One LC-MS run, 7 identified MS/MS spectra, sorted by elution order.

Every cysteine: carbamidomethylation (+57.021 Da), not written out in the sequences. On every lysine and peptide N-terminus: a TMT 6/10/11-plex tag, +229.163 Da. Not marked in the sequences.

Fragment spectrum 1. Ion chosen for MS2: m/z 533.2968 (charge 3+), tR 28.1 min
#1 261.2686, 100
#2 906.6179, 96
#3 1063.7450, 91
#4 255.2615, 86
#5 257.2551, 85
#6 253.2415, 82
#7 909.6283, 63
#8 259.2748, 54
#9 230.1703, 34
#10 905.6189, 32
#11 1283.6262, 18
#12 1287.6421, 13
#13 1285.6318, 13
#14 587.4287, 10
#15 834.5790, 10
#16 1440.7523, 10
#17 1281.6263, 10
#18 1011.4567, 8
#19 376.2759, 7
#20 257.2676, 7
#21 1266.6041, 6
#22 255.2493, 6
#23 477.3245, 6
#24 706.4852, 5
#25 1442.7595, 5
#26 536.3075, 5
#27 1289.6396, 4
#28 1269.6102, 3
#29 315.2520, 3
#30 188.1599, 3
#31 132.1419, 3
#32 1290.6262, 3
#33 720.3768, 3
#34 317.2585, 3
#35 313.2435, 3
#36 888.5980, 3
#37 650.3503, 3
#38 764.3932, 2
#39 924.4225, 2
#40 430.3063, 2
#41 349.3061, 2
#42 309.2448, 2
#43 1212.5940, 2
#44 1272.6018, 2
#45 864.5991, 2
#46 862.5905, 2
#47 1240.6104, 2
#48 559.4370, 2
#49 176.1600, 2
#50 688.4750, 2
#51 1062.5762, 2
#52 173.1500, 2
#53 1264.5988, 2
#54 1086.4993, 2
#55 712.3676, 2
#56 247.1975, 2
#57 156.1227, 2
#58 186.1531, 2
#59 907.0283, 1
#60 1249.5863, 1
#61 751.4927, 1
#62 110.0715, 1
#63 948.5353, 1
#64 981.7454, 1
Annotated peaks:
mz,ion
376.2759,y1 +K
536.3075,y2 +C
650.3503,y3 +N
764.3932,y4 +N
924.4225,y5 +C
1011.4567,y6 +S
587.4287,b1 +K
948.5353,b4 +SCN
1062.5762,b5 +N
559.4370,a1
230.1703,cleaved tag
Candidate peptides:
1) KSCNNCK (very likely, 90%)
Mods: only the fixed ones
Protein match: Metalloendopeptidase (MGAL_10B042933, A0A8B6GRQ7)
Position in protein: 802-808
Order not fixed by the main ion series: none

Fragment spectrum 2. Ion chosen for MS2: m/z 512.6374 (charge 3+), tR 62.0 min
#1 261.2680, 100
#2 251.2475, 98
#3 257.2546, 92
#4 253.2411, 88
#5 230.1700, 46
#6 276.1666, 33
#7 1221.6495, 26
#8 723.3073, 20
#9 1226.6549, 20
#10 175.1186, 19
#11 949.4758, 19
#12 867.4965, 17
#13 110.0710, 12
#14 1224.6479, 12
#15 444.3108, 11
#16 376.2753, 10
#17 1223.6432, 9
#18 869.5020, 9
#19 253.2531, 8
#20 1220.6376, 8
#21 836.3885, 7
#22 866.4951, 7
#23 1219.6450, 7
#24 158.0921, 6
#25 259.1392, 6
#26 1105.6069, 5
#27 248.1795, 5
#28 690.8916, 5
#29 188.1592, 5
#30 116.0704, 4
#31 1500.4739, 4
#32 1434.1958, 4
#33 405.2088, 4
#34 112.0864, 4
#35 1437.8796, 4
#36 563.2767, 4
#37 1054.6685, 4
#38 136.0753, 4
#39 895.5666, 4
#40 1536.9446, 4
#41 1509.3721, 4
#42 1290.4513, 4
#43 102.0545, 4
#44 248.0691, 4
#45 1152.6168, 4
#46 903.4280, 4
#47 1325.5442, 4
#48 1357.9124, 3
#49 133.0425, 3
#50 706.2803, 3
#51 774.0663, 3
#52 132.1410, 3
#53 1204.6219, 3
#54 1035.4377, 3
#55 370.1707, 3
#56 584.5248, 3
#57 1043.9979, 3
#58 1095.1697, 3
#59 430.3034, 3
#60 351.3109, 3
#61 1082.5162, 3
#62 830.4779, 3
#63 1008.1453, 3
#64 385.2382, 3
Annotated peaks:
mz,ion
175.1186,y1 +R
276.1666,y2 +T
405.2088,y3 +E
563.2767,y5 +SA
723.3073,y6 +C
836.3885,y7 +I
949.4758,y8 +L
158.0921,y1-NH3
259.1392,y2-NH3
706.2803,y6-NH3
102.0545,E immonium
112.0864,R-NH3 immonium
133.0425,C(cam) immonium
230.1700,cleaved tag
Candidate peptides:
1) KLICSAETR (very likely, 90%)
Mods: only the fixed ones
Protein match: non-specific serine/threonine protein kinase (MGAL_10B050587, A0A8B6BV93)
Position in protein: 759-767
Order not fixed by the main ion series: S5-A6

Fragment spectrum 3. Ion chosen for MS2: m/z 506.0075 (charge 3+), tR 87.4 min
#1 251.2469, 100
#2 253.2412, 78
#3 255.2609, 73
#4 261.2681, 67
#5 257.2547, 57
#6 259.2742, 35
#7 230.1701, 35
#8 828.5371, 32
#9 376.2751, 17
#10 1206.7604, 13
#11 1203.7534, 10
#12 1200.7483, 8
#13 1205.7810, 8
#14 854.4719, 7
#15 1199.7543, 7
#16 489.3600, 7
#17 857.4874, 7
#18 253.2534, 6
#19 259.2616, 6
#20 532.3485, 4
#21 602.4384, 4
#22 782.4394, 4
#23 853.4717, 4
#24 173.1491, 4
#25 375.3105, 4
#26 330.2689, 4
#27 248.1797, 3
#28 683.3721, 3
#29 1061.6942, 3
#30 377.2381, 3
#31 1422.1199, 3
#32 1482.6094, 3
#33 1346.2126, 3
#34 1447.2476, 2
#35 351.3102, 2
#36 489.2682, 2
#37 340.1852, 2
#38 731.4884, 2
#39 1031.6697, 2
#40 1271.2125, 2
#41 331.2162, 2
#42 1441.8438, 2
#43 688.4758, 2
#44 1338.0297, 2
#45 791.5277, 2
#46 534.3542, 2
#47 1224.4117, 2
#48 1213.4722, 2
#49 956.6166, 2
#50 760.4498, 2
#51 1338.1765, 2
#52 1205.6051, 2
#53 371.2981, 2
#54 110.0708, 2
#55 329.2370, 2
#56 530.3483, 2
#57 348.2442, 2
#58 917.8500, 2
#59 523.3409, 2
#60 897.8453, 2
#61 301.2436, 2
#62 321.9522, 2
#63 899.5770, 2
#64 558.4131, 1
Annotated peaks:
mz,ion
376.2751,y1 +K
489.3600,y2 +L
602.4384,y3 +L
731.4884,y4 +E
828.5371,y5 +P
331.2162,b1 +T
688.4758,b2 +K
230.1701,cleaved tag
Candidate peptides:
1) TKPELLK (very likely, 90%)
Mods: only the fixed ones
Order not fixed by the main ion series: none

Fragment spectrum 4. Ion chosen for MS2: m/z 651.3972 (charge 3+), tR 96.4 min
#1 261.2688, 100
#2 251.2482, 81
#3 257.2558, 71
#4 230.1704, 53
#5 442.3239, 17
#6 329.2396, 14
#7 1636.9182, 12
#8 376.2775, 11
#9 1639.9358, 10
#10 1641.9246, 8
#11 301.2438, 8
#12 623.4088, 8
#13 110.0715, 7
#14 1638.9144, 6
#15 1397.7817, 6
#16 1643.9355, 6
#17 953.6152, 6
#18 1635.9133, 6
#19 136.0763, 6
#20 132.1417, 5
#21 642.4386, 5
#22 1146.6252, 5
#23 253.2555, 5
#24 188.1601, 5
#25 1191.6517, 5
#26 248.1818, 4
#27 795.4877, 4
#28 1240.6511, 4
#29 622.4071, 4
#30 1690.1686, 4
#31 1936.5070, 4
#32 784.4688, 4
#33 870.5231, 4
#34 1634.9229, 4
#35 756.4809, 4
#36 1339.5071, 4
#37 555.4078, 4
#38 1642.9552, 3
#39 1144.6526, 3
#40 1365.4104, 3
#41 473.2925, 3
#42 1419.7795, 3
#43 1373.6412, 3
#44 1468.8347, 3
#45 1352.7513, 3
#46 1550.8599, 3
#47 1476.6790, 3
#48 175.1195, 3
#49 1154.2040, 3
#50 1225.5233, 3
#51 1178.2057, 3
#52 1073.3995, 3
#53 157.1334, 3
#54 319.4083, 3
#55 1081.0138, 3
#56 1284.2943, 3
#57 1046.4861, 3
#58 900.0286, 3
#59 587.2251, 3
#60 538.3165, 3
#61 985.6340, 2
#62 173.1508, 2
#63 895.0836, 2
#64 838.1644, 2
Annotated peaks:
mz,ion
376.2775,y1 +K
953.6152,y4 +GYK
1397.7817,y8
329.2396,b1 +V
442.3239,b2 +L
555.4078,b3 +L
642.4386,b4 +S
756.4809,b5 +N
870.5231,b6 +N
301.2438,a1
136.0763,Y immonium
230.1704,cleaved tag
Candidate peptides:
1) VLLSNNEGYKK (very likely, 90%)
Mods: only the fixed ones
Protein match: Nucleoprotein TPR (MGAL_10B042944, A0A8B6CXG1)
Position in protein: 723-733
Order not fixed by the main ion series: G8-K10

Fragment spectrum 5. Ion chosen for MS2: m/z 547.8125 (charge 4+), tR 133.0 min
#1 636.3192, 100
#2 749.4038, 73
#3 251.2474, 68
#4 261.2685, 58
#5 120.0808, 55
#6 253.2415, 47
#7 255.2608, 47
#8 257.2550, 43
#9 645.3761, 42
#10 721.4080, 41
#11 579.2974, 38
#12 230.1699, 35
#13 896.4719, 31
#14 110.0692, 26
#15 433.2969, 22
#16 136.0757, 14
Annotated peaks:
mz,ion
433.2969,y2 +GK
645.3761,y4 +PD
579.2974,b3 +YAD
636.3192,b4 +G
749.4038,b5 +L
896.4719,b6 +F
721.4080,a5
110.0692,H immonium
120.0808,F immonium
136.0757,Y immonium
230.1699,cleaved tag
Candidate peptides:
1) YADGLFHQILRPDGK (very likely, 90%)
Mods: only the fixed ones
Protein match: VWFA domain-containing protein (MGAL_10B018349, A0A8B6BZC7)
Position in protein: 115-129
Order not fixed by the main ion series: Y1-D3, H7-R11, P12-D13, G14-K15

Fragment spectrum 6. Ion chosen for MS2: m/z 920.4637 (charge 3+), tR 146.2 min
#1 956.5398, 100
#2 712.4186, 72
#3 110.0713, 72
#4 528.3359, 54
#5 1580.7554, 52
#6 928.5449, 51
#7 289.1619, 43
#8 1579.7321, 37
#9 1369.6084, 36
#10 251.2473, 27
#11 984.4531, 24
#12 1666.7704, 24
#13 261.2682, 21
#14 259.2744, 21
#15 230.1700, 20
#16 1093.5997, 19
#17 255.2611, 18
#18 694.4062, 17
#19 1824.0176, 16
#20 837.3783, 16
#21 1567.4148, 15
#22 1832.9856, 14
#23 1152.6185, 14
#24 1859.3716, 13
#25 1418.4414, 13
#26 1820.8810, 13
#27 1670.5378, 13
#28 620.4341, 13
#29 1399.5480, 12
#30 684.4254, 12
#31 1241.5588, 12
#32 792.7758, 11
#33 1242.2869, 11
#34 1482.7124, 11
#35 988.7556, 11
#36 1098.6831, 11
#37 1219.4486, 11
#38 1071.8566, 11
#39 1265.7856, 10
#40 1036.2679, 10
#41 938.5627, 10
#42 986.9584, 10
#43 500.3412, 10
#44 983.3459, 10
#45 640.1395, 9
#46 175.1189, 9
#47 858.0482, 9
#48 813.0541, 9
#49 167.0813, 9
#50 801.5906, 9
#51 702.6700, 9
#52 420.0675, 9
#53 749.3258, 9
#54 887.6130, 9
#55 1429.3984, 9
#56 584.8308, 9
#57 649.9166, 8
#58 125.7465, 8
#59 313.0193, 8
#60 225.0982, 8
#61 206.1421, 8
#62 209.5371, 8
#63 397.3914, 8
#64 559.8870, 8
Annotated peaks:
mz,ion
175.1189,y1 +R
289.1619,y2 +N
837.3783,y7
984.4531,y8 +F
1241.5588,y10 +QE
1369.6084,y11 +Q
1482.7124,y12 +L
1579.7321,y13 +P
1666.7704,y14 +S
528.3359,b3 +IGQ
712.4186,b5 +PS
956.5398,b7 +PF
1093.5997,b8 +H
749.3258,y6-NH3
694.4062,b5-H2O
500.3412,a3
684.4254,a5
928.5449,a7
225.0982,internal HS
110.0713,H immonium
230.1700,cleaved tag
Candidate peptides:
1) IGQPSPFHSPLQQEFAQAYDNR (near certain, 99%)
Mods: only the fixed ones
Protein match: LTD domain-containing protein (MGAL_10B025541, A0A8B6BU95)
Position in protein: 851-872
Order not fixed by the main ion series: I1-Q3, P4-S5, P6-F7, Q13-E14, A16-D20

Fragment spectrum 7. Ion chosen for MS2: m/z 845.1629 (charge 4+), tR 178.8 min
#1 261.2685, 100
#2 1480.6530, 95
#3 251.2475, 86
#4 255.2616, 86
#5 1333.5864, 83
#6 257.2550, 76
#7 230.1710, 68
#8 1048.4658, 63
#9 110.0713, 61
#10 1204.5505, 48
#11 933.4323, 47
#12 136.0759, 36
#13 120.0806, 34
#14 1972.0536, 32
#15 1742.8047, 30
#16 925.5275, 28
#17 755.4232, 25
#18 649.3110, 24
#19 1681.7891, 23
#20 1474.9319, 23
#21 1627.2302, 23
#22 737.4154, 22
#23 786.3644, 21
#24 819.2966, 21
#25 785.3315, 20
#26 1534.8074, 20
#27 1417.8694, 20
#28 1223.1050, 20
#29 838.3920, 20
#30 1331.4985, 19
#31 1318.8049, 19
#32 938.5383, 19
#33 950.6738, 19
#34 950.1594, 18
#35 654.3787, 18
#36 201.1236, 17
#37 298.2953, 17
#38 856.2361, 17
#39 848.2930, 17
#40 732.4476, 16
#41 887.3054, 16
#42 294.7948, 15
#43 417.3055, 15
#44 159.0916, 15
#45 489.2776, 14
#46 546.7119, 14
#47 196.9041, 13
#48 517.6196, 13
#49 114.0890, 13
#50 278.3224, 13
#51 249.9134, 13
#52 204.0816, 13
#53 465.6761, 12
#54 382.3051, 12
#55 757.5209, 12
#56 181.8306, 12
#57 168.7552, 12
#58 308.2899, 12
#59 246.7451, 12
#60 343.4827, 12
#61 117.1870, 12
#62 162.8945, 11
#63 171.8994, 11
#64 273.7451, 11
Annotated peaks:
mz,ion
489.2776,y4
649.3110,y5 +C
786.3644,y6 +H
933.4323,y7 +F
1048.4658,y8 +D
1204.5505,y10 +GV
1333.5864,y11 +E
1480.6530,y12 +F
654.3787,b4
755.4232,b5 +T
925.5275,b7 +LG
1223.1050,b21^2
737.4154,b5-H2O
110.0713,H immonium
120.0806,F immonium
230.1710,cleaved tag
Candidate peptides:
1) HSLSTLGNAQCAVESLFEGVDFHCQVSR (very likely, 90%)
Mods: only the fixed ones
Protein match: Heat shock 70 kDa protein 14 (MGAL_10B010577, A0A8B6HDA8)
Position in protein: 670-697
Order not fixed by the main ion series: H1-S4, L6-G7, N8-L16, G19-V20, Q25-R28

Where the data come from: Sample species: Mytilus galloprovincialis. The sample was digested using trypsin. These spectra were measured on LTQ Orbitrap Elite.